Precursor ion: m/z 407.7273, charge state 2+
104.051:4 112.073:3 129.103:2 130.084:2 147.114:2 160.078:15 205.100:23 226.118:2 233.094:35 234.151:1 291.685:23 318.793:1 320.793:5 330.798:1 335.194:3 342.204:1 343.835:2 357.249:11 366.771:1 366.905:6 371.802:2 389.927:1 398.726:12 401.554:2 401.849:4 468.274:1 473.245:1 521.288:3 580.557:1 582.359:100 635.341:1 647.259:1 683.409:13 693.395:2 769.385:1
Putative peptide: MTPQPLK
Confidence: very likely, 95%
Molecular formula: C36H63N9O10S
Intensity explained: 80%
Cleavages seen: 4 of 6
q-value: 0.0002
Fragment assignments:
104.051 4 immonium M
112.073 3 unknown
129.103 2 y1-H2O
130.084 2 y1-NH3
147.114 2 y1
160.078 15 unknown
205.100 23 a2
226.118 2 internal PQ
233.094 35 b2
234.151 1 unknown
291.685 23 y5^2+
318.793 1 unknown
320.793 5 unknown
330.798 1 unknown
335.194 3 unknown
342.204 1 y6^2+
343.835 2 unknown
357.249 11 y3
366.771 1 unknown
366.905 6 unknown
371.802 2 unknown
389.927 1 unknown
398.726 12 p-H2O^2+
401.554 2 unknown
401.849 4 unknown
468.274 1 y4-NH3
473.245 1 unknown
521.288 3 unknown
580.557 1 unknown
582.359 100 y5
635.341 1 unknown
647.259 1 unknown
683.409 13 y6
693.395 2 unknown
769.385 1 unknown

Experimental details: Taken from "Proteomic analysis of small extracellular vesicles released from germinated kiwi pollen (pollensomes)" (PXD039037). Species: Actinidia chinensis. Experimental condition: material: extracellular vesicles from pollen; treatment: germinated pollen; medium: germination medium (10% sucrose, boric acid, calcium nitrate). Peptides were produced with trypsin as the protease. Note that the instrument was TripleTOF 6600.